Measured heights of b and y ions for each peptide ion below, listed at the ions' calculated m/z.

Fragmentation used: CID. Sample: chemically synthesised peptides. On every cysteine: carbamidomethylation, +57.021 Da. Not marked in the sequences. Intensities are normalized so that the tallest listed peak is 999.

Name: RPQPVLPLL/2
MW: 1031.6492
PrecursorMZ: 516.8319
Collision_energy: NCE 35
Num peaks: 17
245.186 17 y2
254.161 25 b2
289.674 1 b5++
342.239 758 y3
346.216 35 b6++
382.220 31 b3
394.742 533 b7++
451.285 332 b8++
455.323 63 y4
479.272 2 b4
554.391 1 y5
578.341 64 b5
651.444 26 y6
691.425 999 b6
779.503 19 y7
788.478 4 b7
901.562 156 b8

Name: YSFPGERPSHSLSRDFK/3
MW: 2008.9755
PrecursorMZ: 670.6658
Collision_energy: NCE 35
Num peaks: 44
205.108 5 y3++
251.103 23 b2
283.158 8 y4++
294.181 88 y2
383.216 24 y6++
398.171 23 b3
409.208 17 y3
419.198 10 b7++
495.224 27 b4
495.262 27 y8++
511.241 18 b9++
552.245 24 b5
565.309 43 y4
579.770 60 b10++
587.304 280 y10++
623.286 41 b11++
652.341 522 y5
665.355 9 y11++
679.828 9 b12++
681.288 19 b6
723.344 31 b13++
729.876 18 y12++
758.387 86 y13++
765.425 44 y6
801.395 31 b14++
806.913 999 y14++
837.389 33 b7
852.457 43 y7
858.908 716 b15++
880.447 219 y15++
923.963 177 y16++
932.442 63 b16++
934.442 19 b8
989.516 2 y8
1021.474 6 b9
1076.548 5 y9
1158.533 8 b10
1173.601 3 y10
1245.565 2 b11
1329.702 1 y11
1358.649 1 b12
1445.681 1 b13
1612.819 1 y14
1716.809 2 b15

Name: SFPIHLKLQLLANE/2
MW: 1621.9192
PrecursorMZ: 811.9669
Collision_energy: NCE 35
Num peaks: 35
235.108 8 b2
262.103 48 y2
332.160 26 b3
333.140 54 y3
412.245 9 b7++
445.245 23 b4
446.225 60 y4
464.777 4 y8++
521.319 4 y9++
532.816 12 b9++
559.309 67 y5
582.303 79 b5
589.848 141 y10++
645.900 173 b11++
646.390 173 y11++
681.419 373 b12++
687.367 188 y6
694.917 999 y12++
695.388 999 b6
738.440 316 b13++
768.451 43 y13++
800.451 43 y7
823.482 30 b7
928.546 170 y8
936.567 61 b8
1041.630 149 y9
1064.625 140 b9
1177.709 148 b10
1178.689 244 y10
1290.793 177 b11
1291.773 156 y11
1361.830 97 b12
1388.826 26 y12
1475.873 1 b13
1535.894 1 y13

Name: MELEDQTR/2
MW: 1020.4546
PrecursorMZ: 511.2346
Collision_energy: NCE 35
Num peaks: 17
175.119 33 y1
260.130 6 y4++
261.090 382 b2
276.167 39 y2
324.651 5 y5++
374.174 117 b3
381.193 69 y6++
404.225 77 y3
445.714 23 y7++
503.217 412 b4
519.252 170 y4
618.244 46 b5
648.295 362 y5
746.303 22 b6
761.379 999 y6
847.350 22 b7
890.421 118 y7

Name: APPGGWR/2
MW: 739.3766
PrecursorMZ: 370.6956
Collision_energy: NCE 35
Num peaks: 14
169.097 256 b2
175.119 9 y1
238.124 2 y4++
266.150 19 b3
286.651 233 y5++
323.171 8 b4
335.177 301 y6++
361.198 21 y2
380.193 2 b5
418.220 8 y3
475.241 39 y4
566.272 3 b6
572.294 999 y5
669.347 3 y6

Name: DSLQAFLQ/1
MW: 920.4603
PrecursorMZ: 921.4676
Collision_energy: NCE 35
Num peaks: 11
260.160 4 y2
316.150 3 b3
407.229 18 y3
444.209 22 b4
478.266 39 y4
515.246 84 b5
606.325 45 y5
662.314 449 b6
719.409 39 y6
775.398 999 b7
806.441 15 y7

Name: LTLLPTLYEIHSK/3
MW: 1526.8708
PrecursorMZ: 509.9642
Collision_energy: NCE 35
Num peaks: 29
147.113 1 y1
186.106 1 y3++
215.139 130 b2
234.145 7 y2
242.648 10 y4++
307.169 1 y5++
328.223 13 b3
371.204 10 y3
388.701 24 y6++
441.307 21 b4
445.243 5 y7++
484.288 33 y4
538.360 6 b5
544.293 285 y9++
600.835 203 y10++
613.330 23 y5
639.408 17 b6
647.874 21 b11++
657.377 999 y11++
691.390 6 b12++
707.901 228 y12++
752.492 3 b7
776.394 26 y6
889.478 4 y7
915.555 1 b8
990.525 1 y8
1044.598 1 b9
1087.578 13 y9
1200.662 2 y10

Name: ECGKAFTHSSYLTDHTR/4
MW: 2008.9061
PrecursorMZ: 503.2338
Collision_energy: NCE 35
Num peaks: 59
175.119 60 y1
207.116 308 y3++
210.438 16 y5+++
238.102 32 b4++
264.630 75 y4++
276.167 175 y2
290.081 55 b2
302.487 13 y7+++
311.141 20 b8+++
315.154 202 y5++
331.498 19 y8+++
340.152 15 b9+++
347.102 32 b3
347.155 32 b6++
360.509 25 y9+++
369.163 33 b10+++
371.696 113 y6++
397.679 54 b7++
406.195 450 y10+++
413.226 332 y3
423.517 40 b11+++
439.878 216 y11+++
453.227 180 y7++
466.208 169 b8++
475.197 163 b4
488.900 430 y12+++
496.743 682 y8++
512.579 264 y13+++
528.253 514 y4
533.237 41 b14+++
540.259 999 y9++
546.234 81 b5
553.240 76 b10++
555.278 114 y14+++
574.285 936 y15+++
578.923 158 b15+++
608.789 331 y10++
612.605 136 b16+++
629.300 469 y5
634.772 89 b11++
659.313 214 y11++
691.314 105 b12++
693.302 28 b6
732.847 105 y12++
741.838 22 b13++
742.384 88 y6
768.365 112 y13++
794.350 61 b7
799.351 102 b14++
832.413 19 y14++
867.881 1 b15++
905.448 30 y7
918.404 3 b16++
931.409 8 b8
940.939 1 y16++
992.480 16 y8
1018.441 1 b9
1079.512 11 y9
1216.571 2 y10

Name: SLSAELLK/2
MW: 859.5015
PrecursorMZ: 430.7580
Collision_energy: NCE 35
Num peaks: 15
147.113 11 y1
201.123 320 b2
260.197 11 y2
288.155 28 b3
330.700 10 y6++
359.193 3 b4
373.281 10 y3
387.242 10 y7++
488.235 3 b5
502.324 18 y4
573.361 58 y5
601.319 7 b6
660.393 999 y6
714.403 17 b7
773.477 3 y7

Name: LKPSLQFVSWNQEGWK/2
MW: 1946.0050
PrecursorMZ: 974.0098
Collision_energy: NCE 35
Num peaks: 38
333.192 3 y2
339.239 4 b3
390.214 38 y3
426.271 44 b4
457.279 2 b8++
517.738 3 y8++
519.256 26 y4
539.355 12 b5
567.272 1 y9++
640.807 1 y10++
647.315 17 y5
667.414 22 b6
704.836 2 y11++
761.358 116 y6
761.378 116 y12++
779.407 8 b13++
804.894 1 y13++
807.917 2 b14++
814.482 34 b7
853.420 999 y14++
900.957 20 b15++
913.551 128 b8
917.468 57 y15++
947.437 107 y7
1000.583 31 b9
1034.469 363 y8
1133.537 155 y9
1186.662 35 b10
1280.606 168 y10
1300.705 17 b11
1408.664 82 y11
1428.763 17 b12
1521.749 24 y12
1557.806 36 b13
1608.781 16 y13
1614.828 10 b14
1705.833 132 y14
1800.907 7 b15

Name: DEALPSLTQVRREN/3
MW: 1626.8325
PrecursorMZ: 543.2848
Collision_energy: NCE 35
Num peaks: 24
245.077 142 b2
262.103 1 y2
316.114 239 b3
337.191 1 y5++
401.220 46 y6++
429.198 197 b4
451.744 6 y7++
508.286 10 y8++
526.251 6 b5
551.802 12 y9++
600.328 999 y10++
613.283 3 b6
656.870 255 y11++
673.374 1 y5
683.875 18 b12++
692.389 468 y12++
726.367 1 b7
748.397 8 b13++
756.910 2 y13++
801.433 1 y6
827.415 1 b8
902.480 1 y7
955.473 1 b9
1015.564 1 y8

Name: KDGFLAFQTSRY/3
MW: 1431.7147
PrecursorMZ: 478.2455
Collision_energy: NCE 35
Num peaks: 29
182.081 316 y1
213.111 11 y3++
244.129 9 b2
263.635 107 y4++
281.155 13 b5++
301.151 14 b3
316.674 96 b6++
327.664 180 y5++
338.182 46 y2
390.208 576 b7++
401.198 295 y6++
425.214 380 y3
436.717 41 y7++
448.219 71 b4
454.237 658 b8++
493.259 16 y8++
504.761 261 b9++
526.262 833 y4
548.277 50 b10++
561.303 227 b5
595.304 11 y10++
632.340 999 b6
654.321 309 y5
779.409 300 b7
801.389 31 y6
872.426 5 y7
907.467 52 b8
985.510 1 y8
1008.515 1 b9

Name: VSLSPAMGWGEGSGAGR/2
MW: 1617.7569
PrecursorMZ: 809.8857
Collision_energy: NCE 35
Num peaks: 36
232.140 11 y2
300.192 23 b3
303.178 18 y3
360.199 69 y4
387.224 131 b4
447.231 41 y5
467.212 9 y10++
484.277 13 b5
504.252 179 y6
532.733 13 y11++
555.314 44 b6
568.251 25 y12++
616.777 958 y13++
633.295 71 y7
660.294 482 y14++
686.354 119 b7
690.317 450 y8
716.836 230 y15++
743.376 116 b8
760.352 58 y16++
876.396 205 y9
929.455 132 b9
933.417 602 y10
986.476 32 b10
1064.458 194 y11
1115.519 88 b11
1135.495 74 y12
1172.541 23 b12
1232.548 999 y13
1259.573 34 b13
1316.594 6 b14
1319.580 136 y14
1387.631 45 b15
1432.664 15 y15
1444.653 10 b16
1519.696 1 y16

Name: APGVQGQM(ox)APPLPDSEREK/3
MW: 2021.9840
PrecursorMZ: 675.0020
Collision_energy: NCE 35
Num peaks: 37
226.119 29 b3
276.155 2 y2
281.153 10 y4++
325.187 128 b4
382.183 32 y6++
430.709 435 y7++
432.257 54 y3
453.246 62 b5
487.251 8 y8++
510.267 14 b6
535.777 30 y9++
561.299 35 y4
584.304 999 y10++
619.822 89 y11++
638.326 85 b7
648.331 126 y5
693.340 38 y12++
757.369 24 y13++
763.358 50 y6
785.880 311 y14++
849.909 268 y15++
856.398 695 b9
860.411 839 y7
874.425 12 b17++
899.444 40 y16++
927.954 323 y17++
938.947 47 b18++
953.451 17 b10
973.495 38 y8
976.481 37 y18++
1050.504 1 b11
1070.548 139 y9
1163.588 128 b12
1167.600 91 y10
1238.638 5 y11
1375.667 16 b14
1570.753 1 y14